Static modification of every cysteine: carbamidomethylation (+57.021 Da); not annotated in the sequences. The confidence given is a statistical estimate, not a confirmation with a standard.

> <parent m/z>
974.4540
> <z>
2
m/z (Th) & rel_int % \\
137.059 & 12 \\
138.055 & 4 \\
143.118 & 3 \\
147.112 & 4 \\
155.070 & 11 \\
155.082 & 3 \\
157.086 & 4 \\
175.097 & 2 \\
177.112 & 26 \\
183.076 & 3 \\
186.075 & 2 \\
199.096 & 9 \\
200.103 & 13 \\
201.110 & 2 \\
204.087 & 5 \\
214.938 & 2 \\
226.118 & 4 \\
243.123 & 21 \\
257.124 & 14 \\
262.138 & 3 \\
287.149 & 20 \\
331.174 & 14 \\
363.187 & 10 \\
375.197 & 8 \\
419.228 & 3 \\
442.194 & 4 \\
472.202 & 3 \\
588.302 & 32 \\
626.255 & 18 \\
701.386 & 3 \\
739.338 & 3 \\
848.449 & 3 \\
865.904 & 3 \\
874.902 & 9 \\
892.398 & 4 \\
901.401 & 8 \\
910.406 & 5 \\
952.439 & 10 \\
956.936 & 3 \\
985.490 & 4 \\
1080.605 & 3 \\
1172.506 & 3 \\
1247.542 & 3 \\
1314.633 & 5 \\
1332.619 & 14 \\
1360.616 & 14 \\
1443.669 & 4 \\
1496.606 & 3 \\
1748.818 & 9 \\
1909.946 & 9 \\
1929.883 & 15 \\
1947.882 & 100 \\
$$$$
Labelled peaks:
  147.112 y1
  262.138 y2
  363.187 y3
  588.302 y5
  701.386 y6
  848.449 y7
  1314.633 y11
  1443.669 y12
  1748.818 y15
  874.902 y15(2+)
  200.103 b2
  257.124 b3
  1247.542 b11
  1360.616 b12
  865.904 y15-18(2+)
  183.076 b2-17
  1332.619 a12
  442.194 int(PQTD)
Top candidate: AQGFTEDTIVFLPQTDK, carrying a calcium ion in place of two protons (+37.947 Da) at an undetermined site 0.90
Neutral mass: 1946.893 Da

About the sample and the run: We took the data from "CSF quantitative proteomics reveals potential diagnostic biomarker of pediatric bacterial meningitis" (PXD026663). The sample derives from Homo sapiens. Experimental condition: material: cerebrospinal fluid. Proteolysis: trypsin. These spectra were measured on Q Exactive. The software merged each recognised isotope cluster into one peak at charge 1.